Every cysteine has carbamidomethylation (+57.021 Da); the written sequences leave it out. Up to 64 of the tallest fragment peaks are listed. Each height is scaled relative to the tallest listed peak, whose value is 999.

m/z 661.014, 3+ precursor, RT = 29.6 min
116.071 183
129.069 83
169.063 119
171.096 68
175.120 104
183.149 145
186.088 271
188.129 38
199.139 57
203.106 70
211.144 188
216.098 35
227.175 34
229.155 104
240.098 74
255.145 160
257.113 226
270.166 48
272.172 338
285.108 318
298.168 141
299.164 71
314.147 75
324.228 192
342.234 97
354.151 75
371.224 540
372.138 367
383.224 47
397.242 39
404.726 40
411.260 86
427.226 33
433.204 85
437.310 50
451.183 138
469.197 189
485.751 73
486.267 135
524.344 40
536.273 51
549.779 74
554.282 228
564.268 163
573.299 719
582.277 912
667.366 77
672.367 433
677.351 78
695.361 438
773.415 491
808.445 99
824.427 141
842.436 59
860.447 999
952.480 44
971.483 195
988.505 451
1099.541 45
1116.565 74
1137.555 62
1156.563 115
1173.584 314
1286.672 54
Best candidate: [Delta:H(2)C(2)]-EESPLLIGQQSTVSDVPR
Match probability: 90%
Protein: Fibronectin (FN1, P02751) | Position in protein: 1526-1543 | Order not fixed by the main ion series: E1-E2, D15-V16
Peak assignments: 175.120 -> y1; 183.149 -> internal PL-CO; 186.088 -> internal GQ; 211.144 -> internal PL; 216.098 -> internal QS; 227.175 -> internal LL; 255.145 -> y2-NH3; 257.113 -> a2; 272.172 -> y2; 285.108 -> b2; 314.147 -> internal GQQ; 324.228 -> internal PLL; 372.138 -> b3; 411.260 -> internal SPLL; 437.310 -> internal PLLI; 451.183 -> b4-H2O; 469.197 -> b4; 485.751 -> y9-H2O 2+; 486.267 -> y4; 549.779 -> y10-H2O 2+; 554.282 -> a5; 564.268 -> b5-H2O; 573.299 -> y5; 582.277 -> b5; 667.366 -> a6; 672.367 -> y6; 677.351 -> b6-H2O; 695.361 -> b6; 773.415 -> y7; 808.445 -> b7; 842.436 -> y8-H2O; 860.447 -> y8; 971.483 -> y9-NH3; 988.505 -> y9; 1099.541 -> y10-NH3; 1116.565 -> y10; 1156.563 -> y11-NH3; 1173.584 -> y11; 1286.672 -> y12

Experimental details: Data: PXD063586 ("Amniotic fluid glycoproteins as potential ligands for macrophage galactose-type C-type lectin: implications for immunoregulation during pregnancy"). Biological source: Homo sapiens. Proteolysis was carried out with trypsin. Mass spectrometer: Orbitrap Exploris 480.